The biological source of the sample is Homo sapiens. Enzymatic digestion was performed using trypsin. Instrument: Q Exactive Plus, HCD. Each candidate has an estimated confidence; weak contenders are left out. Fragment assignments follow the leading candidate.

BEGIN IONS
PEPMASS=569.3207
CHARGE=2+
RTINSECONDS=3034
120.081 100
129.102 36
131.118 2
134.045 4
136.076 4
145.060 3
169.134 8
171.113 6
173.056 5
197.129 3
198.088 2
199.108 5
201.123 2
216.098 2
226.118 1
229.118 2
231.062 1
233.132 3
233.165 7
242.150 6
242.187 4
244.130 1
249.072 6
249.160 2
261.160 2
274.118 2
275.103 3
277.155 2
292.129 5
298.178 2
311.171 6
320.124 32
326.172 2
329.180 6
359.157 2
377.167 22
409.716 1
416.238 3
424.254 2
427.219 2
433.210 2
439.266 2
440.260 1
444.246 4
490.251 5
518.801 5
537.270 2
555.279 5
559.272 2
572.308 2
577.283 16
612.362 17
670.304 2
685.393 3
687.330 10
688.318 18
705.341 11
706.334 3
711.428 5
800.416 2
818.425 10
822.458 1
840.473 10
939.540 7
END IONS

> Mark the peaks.
immonium F (120.081); a2 (171.113); b2 (199.108); b3 (298.178); internal PVGG (311.171); internal PVE (326.172); y4 (416.238); b4 (427.219); y10^2 (518.801); y6 (612.362); y7 (711.428); y8-H2O (822.458); y8 (840.473); y9 (939.540)

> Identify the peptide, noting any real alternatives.
TPVEVPVGGFK[Label:13C(6)15N(2)] 99%

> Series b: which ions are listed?
b2, b3 and b4.

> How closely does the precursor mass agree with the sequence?
theoretical_mz=569.3233; error=-4.6 ppm.